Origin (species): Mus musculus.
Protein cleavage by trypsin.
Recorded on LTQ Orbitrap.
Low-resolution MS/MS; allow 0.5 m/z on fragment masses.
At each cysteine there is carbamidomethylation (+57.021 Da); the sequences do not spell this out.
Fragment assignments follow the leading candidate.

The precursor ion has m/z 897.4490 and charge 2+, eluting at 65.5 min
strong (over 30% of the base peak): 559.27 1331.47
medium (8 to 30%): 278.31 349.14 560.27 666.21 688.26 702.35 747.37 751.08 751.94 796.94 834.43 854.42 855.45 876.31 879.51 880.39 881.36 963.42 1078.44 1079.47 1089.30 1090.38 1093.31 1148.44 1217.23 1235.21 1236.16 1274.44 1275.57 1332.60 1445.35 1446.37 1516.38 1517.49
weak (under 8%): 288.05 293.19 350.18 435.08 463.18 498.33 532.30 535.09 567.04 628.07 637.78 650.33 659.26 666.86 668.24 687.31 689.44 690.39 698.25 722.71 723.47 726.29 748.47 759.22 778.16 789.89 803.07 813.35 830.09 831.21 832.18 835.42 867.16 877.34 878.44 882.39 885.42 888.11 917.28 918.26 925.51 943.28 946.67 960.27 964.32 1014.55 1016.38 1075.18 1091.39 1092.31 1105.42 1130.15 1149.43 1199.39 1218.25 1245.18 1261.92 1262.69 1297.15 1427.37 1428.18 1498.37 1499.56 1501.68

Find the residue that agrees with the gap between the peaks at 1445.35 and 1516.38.
Observed 71.03, residue mass 71.04, matched to alanine (A).

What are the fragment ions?
y2 at 278.31; b2 at 293.19; y3 at 349.14; a4 at 435.08; b4 at 463.18; y5 at 559.27; y5 M+1 at 560.27; y13²⁺ at 666.21; a7 at 688.26; y6 at 690.39; b7-H2O at 698.25; y7 at 747.37; y7 M+1 at 748.47; b8-H2O at 813.35; b8 at 831.21; b8 M+1 at 832.18; y8 at 834.43; y8 M+1 at 835.42; b9 at 960.27; y9 at 963.42; y9 M+1 at 964.32; y10 at 1078.44; y10 M+1 at 1079.47; b12 at 1235.21; b12 M+1 at 1236.16; y12 at 1274.44; y12 M+1 at 1275.57; y13 at 1331.47; b14 at 1445.35; b14 M+1 at 1446.37; y15 at 1501.68; b15 at 1516.38; b15 M+1 at 1517.49

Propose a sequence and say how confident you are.
YEGIGPVDESGMPIAPR[Label:13C(6)]
Match confidence: 0.99

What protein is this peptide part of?
Vinexin (Sorbs3, Q9R1Z8), residues 170 to 186.

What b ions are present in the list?
b2, b4, b8, b9, b12, b14 and b15.